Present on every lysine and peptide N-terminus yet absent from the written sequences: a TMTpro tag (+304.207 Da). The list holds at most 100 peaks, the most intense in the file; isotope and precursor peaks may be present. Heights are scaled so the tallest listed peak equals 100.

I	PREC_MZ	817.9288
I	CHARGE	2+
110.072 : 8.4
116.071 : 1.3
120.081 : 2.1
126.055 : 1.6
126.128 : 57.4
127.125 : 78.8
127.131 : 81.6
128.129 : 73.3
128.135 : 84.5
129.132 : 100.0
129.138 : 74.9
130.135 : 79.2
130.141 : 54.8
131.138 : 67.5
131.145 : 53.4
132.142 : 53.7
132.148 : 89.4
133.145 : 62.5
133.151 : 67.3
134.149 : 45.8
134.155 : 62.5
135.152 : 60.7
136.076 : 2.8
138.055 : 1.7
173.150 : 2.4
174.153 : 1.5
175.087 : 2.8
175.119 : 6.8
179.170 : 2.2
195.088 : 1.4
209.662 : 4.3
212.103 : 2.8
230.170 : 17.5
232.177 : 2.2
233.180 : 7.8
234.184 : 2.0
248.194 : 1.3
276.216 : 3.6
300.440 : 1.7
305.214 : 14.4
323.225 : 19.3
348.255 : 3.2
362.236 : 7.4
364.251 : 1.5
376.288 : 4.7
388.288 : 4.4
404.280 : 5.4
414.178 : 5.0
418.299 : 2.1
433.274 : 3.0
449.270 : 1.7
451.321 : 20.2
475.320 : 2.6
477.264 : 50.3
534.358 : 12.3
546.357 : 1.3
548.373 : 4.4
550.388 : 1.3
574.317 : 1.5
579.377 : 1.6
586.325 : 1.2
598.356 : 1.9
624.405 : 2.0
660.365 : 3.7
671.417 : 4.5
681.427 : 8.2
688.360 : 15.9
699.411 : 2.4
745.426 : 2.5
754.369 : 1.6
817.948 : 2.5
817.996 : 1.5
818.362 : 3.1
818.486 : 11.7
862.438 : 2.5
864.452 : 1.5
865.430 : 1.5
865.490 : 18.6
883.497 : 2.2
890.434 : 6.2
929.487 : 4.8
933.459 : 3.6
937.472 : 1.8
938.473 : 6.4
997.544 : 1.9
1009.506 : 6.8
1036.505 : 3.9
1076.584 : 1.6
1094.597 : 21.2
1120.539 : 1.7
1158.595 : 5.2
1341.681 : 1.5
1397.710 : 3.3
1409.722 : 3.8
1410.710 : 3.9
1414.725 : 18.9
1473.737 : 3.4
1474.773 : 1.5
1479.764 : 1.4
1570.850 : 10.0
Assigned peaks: 451.321 is y1 +K | 598.356 is y2 +M[Oxidation] | 745.426 is y3 +F | 1158.595 is y6 +PNW[Oxidation] | 362.236 is b1 +G | 477.264 is b2 +D | 574.317 is b3 +P | 688.360 is b4 +N | 890.434 is b5 +W[Oxidation] | 534.358 is y2-CH4SO | 681.427 is y3-CH4SO | 883.497 is y4-CH4SO | 929.487 is y4-H2O | 997.544 is y5-CH4SO | 1094.597 is y6-CH4SO | 1120.539 is b7-CH4SO | 449.270 is a2 | 660.365 is a4 | 862.438 is a5 | 414.178 is int(PNW[Oxidation]) | 120.081 is F immonium | 305.214 is whole tag | 126.128 is tag reporter | 127.125 is tag reporter | 127.131 is tag reporter | 128.129 is tag reporter | 128.135 is tag reporter | 129.132 is tag reporter | 129.138 is tag reporter | 130.135 is tag reporter | 130.141 is tag reporter | 131.138 is tag reporter | 131.145 is tag reporter | 132.142 is tag reporter | 132.148 is tag reporter | 133.145 is tag reporter | 133.151 is tag reporter | 134.149 is tag reporter | 134.155 is tag reporter | 135.152 is tag reporter
Proposed sequence: GDPNW[Oxidation]FM[Oxidation]K
Conf.: strong
Modifications: oxidation on W5 and oxidation on M7; Monoisotopic mass: 1633.8420 Da; Share of listed intensity explained: 85%; Bond coverage: 7 of 7; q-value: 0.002; Source protein: Transgelin (TAGLN, Q01995); Position in protein: 147-154

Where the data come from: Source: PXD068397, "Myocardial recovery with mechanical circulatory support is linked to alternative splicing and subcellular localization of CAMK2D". This one is from Homo sapiens. Protein cleavage by trypsin. Recorded on Q Exactive HF-X. Peaks come from MaxQuant's processed lists, in which most multiply charged fragments are given as 1+.